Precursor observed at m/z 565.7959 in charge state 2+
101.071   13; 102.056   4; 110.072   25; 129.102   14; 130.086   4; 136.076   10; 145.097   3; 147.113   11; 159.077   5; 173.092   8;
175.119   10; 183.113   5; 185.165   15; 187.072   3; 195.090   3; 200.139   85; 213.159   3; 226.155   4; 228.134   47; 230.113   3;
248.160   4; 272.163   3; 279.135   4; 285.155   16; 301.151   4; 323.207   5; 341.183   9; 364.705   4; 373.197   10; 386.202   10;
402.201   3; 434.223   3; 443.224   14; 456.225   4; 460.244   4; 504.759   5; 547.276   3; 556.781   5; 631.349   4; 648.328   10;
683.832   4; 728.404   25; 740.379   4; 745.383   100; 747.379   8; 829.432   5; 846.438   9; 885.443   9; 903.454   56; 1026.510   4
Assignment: NLGTPTSSTPR (99%)
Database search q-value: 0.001
Measured neutral mass: 1129.577 Da
Residues whose order the peaks leave open: N1-L2, S8-P10
Annotation: 159.077 int GT | 175.119 y1 | 200.139 a2 | 228.134 b2 | 285.155 b3 | 373.197 y7 2+ | 386.202 b4 | 443.224 y4-NH3 | 460.244 y4 | 547.276 y5 | 556.781 p-H2O 2+ | 648.328 y6 | 745.383 y7 | 846.438 y8 | 885.443 y9-H2O | 903.454 y9

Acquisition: Taxon: Mus musculus. Recorded for this sample: material: brain. The protease used was trypsin. Note that the instrument was Q Exactive.